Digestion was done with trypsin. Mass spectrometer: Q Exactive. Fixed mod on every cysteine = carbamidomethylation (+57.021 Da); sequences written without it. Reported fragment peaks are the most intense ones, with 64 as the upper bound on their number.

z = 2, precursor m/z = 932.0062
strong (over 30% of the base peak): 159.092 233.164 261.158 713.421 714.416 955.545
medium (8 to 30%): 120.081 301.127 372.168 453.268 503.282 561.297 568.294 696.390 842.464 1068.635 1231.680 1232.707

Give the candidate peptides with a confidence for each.
FLWNAYLLEPLIENK, probability 0.99

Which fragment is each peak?
120.081 = Imm-F; 159.092 = Imm-W; 233.164 = a2; 261.158 = b2; 301.127 = int. WN; 372.168 = int. WNA; 453.268 = int. LLEP; 503.282 = y4; 696.390 = y6-17; 713.421 = y6; 842.464 = y7; 955.545 = y8; 1068.635 = y9; 1231.680 = y10

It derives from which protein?
SAC domain-containing protein (SHCRBa_035_J13_R_180, A0A059PZN2, Saccharum hybrid), residues 177 to 191.

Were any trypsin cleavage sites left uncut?
None.

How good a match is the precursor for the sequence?
The error is 0.0 ppm relative to the theoretical m/z of 932.0062.